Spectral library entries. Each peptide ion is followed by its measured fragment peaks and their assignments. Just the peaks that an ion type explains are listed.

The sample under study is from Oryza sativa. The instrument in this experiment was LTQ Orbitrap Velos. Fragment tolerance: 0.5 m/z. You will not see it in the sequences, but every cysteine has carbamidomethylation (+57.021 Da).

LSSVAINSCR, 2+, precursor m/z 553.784
[720.45, 100] <y6> | [721.47, 41] <y6+i> | [369.23, 41] <b4-H2O> | [571.44, 37] <b6>
[387.46, 36] <b4> | [422.29, 28] <y3> | [519.30, 26] <y4-NH3> | [906.54, 23] <y8>
[907.60, 16] <y8+i> | [335.17, 13] <y2> | [270.20, 11] <b3-H2O> | [359.36, 10] <a4>
[370.36, 10] <b4-H2O+i>
ID confidence: confident, 98%